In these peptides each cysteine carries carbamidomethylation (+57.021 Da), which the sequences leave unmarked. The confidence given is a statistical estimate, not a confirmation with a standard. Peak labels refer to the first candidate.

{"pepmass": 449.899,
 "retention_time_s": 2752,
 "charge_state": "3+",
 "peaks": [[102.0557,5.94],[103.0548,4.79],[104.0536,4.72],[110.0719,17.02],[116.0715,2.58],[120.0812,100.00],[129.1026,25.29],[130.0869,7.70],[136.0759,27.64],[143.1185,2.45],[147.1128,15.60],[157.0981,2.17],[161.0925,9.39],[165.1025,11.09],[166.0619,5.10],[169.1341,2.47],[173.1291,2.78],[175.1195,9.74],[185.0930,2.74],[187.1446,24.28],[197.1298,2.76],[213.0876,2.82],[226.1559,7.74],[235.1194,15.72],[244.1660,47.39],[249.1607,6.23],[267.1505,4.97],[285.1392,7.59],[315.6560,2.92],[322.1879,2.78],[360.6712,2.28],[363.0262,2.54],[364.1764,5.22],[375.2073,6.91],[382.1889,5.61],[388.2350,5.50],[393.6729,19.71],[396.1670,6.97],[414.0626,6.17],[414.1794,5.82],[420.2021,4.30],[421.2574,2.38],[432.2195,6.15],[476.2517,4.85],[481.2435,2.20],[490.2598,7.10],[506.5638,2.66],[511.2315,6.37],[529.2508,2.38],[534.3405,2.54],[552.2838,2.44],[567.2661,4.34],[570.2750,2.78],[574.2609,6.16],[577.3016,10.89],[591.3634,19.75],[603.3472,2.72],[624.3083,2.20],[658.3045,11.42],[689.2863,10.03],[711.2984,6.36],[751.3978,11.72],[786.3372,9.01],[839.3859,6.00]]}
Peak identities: 102.0557 is immonium E, 104.0536 is immonium M, 110.0719 is immonium H, 120.0812 is immonium F, 129.1026 is y1-H2O, 130.0869 is y1-NH3, 147.1128 is y1, 226.1559 is y2-H2O, 235.1194 is int(PH), 244.1660 is y2, 364.1764 is b3-H2O, 375.2073 is y3, 382.1889 is b3, 396.1670 is int(HFE-H2O), 414.1794 is int(HFE), 476.2517 is y4, 511.2315 is int(PHFE), 529.2508 is b4, 552.2838 is y9++, 577.3016 is y5, 658.3045 is b5
Match: FPHFEITTMPK [near certain]
Mods: none
Formula: C64H94N14O16S
Calculated monoisotopic mass: 1346.6693 Da
Explained intensity: 53%
Cleavages seen: 9 of 10
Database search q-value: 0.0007
Protein match: BCL-6 corepressor-like protein 1 (BCORL1, Q5H9F3)
Residues whose order the peaks leave open: F1-P2

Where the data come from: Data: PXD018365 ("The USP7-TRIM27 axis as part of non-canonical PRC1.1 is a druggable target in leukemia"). The specimen is from Homo sapiens. Recorded for this sample: strain: K562; genotype: expressing GFP-RING1B; treatment: vehicle (DMSO); extract: GFP-Trap pull-down. Enzyme used for proteolysis: trypsin. Mass spectrometer: Q Exactive. Fragmentation method: HCD.